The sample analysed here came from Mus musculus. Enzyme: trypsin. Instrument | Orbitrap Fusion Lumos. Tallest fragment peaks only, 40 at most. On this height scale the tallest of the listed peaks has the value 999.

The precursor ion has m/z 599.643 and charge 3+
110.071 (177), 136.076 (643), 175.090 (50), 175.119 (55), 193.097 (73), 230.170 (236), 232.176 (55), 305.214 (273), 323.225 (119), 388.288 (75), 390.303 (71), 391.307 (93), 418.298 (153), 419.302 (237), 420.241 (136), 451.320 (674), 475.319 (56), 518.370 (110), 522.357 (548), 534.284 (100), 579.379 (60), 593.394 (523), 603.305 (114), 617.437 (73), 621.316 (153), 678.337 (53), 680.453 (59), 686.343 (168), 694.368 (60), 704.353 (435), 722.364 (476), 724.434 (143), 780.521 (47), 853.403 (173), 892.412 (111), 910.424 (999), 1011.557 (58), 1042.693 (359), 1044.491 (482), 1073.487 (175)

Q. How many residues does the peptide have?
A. Residue count: 11.

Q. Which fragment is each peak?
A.
* 910.42 = b6
* 451.32 = y1
* 136.08 = imm(Y)
* 522.36 = y2
* 593.39 = y3
* 722.36 = b4
* 704.35 = b4-H2O
* 305.21 = intact tag
* 1073.49 = b7
* 853.40 = b5
* 621.32 = b3
* 724.43 = y4
* 420.24 = b1
* 603.31 = b3-H2O
* 892.41 = b6-H2O
* 534.28 = b2
* 694.37 = a4

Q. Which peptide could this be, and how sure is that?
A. [TMTpro]-DNSTMGYMAAK[TMTpro]
Probability correct: 0.99

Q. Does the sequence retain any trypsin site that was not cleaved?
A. Missed sites: 0.

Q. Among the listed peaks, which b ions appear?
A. b1, b2, b3, b4, b5, b6 and b7.

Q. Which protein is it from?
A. Heat shock protein HSP 90-alpha (Hsp90aa1, P07901), residues 622 to 632.

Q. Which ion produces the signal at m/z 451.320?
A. The signal at m/z 451.320 corresponds to y1, namely the last residue (K), charge 1+.